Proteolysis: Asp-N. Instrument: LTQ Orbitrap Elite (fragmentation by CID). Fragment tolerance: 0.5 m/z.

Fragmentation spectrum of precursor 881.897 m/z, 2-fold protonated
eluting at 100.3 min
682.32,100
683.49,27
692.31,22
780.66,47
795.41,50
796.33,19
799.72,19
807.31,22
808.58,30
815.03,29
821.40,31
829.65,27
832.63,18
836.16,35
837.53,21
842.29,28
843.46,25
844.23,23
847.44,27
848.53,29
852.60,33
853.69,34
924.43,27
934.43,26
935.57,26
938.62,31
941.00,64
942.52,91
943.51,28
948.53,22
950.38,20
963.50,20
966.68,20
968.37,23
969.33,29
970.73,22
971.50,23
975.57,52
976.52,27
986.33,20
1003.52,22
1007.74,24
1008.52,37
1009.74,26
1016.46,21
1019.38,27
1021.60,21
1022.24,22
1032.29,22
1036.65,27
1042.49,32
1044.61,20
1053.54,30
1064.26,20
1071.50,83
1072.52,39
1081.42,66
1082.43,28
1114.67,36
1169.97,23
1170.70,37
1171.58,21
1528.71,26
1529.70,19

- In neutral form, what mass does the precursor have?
  It comes to 1761.779 Da, via (m/z − 1.00728) × 2.

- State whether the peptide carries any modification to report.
  Modifications to report: none.

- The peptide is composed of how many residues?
  Residue count: 15.

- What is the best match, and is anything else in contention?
  DEGYQVEFLKTSMSE (confidence 99%)

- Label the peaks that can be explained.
  682.32 is y6, 683.49 is y6 isotope, 692.31 is b6, 795.41 is y7, 796.33 is y7 isotope, 808.58 is b14^2, 821.40 is b7, 924.43 is y8-18, 942.52 is y8, 943.51 is y8 isotope, 950.38 is b8-18, 968.37 is b8, 1053.54 is y9-18 or a9, 1071.50 is y9, 1072.52 is y9 isotope, 1081.42 is b9, 1082.43 is b9 isotope, 1170.70 is y10, 1171.58 is y10 isotope, 1528.71 is b13, 1529.70 is b13 isotope